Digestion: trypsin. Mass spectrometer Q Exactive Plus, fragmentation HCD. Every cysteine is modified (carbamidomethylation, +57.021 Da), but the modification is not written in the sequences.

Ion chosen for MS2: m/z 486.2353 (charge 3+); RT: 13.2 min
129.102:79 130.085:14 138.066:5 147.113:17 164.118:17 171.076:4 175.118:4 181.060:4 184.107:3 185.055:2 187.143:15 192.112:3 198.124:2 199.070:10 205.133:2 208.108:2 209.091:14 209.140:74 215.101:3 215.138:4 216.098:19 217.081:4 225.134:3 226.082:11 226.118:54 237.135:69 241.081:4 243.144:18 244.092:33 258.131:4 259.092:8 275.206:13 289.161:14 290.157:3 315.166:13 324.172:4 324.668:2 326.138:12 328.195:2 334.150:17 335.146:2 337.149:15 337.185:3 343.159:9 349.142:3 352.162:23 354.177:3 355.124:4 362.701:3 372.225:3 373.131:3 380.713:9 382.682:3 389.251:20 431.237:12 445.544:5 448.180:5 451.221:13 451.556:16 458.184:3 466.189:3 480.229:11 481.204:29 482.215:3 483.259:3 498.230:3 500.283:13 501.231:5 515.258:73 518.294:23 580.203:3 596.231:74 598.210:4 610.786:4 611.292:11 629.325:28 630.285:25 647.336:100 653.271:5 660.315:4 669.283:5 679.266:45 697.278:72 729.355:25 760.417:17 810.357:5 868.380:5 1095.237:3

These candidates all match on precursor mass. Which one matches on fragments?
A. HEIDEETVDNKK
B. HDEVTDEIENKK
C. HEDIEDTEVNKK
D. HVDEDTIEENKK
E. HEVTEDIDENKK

HVDEDTIEENKK (D). How many b and y ions match? 4 for A, 10 for B, 4 for C, 18 for D and 5 for E.

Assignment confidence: near certain
What each peak is:
147.113: y1
275.206: y2
389.251: y3
518.294: y4
647.336: y5
324.172: y5^2
760.417: y6
380.713: y6^2
431.237: y7^2
610.786: y10^2
660.315: y11^2
237.135: b2
352.162: b3
481.204: b4
596.231: b5
697.278: b6
349.142: b6^2
810.357: b7
129.102: y1-H2O
130.085: y1-NH3
372.225: y3-NH3
500.283: y4-H2O
629.325: y5-H2O
315.166: y5-H2O^2
334.150: b3-H2O
679.266: b6-H2O
209.140: a2
669.283: a6
480.229: prec-H2O^3
187.143: internal-TI-CO
199.070: internal-DT-H2O
215.101: internal-VD
215.138: internal-TI
216.098: internal-EN-CO
217.081: internal-DT
226.082: internal-EN-H2O
241.081: internal-EE-H2O
243.144: internal-NK
244.092: internal-EN
259.092: internal-EE
501.231: internal-EENK